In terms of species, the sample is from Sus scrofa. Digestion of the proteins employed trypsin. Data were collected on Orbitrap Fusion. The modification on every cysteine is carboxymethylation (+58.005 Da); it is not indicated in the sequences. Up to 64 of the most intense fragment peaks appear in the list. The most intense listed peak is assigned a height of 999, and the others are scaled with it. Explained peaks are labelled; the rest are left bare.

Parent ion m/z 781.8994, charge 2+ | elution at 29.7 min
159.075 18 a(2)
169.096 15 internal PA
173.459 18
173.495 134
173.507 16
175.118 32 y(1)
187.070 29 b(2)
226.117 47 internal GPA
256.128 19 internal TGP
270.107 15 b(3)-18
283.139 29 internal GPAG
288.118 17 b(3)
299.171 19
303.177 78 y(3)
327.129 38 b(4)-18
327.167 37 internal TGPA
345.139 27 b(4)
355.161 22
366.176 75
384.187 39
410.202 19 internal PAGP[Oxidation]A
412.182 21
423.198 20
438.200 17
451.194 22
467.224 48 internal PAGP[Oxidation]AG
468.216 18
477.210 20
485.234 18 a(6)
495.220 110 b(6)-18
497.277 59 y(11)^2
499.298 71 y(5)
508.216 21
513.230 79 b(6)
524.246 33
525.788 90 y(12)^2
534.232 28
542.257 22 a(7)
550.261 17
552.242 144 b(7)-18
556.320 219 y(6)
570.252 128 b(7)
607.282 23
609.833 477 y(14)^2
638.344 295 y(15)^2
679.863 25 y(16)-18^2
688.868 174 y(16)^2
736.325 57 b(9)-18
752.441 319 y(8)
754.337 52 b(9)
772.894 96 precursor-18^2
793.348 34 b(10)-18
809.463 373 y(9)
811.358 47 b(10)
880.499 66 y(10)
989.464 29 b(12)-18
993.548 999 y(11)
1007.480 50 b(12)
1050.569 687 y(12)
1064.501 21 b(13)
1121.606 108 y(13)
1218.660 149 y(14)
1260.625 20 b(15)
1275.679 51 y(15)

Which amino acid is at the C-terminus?
Arginine (R)

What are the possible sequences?
GETGPAGP[Oxidation]AGPVGPVGAR
Reliability: 90%
Competing matches: nothing close

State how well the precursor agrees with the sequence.
From the calculated m/z, 781.8997, an error of -0.4 ppm follows.

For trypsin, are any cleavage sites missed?
No site was missed.

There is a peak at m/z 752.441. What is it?
At m/z 752.441: y(8), corresponding to the last 8 residues (PVGPVGAR), charge 1+.

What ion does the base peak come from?
m/z 993.548 is identified as y(11), representing the last 11 residues (PAGPVGPVGAR), charge 1+.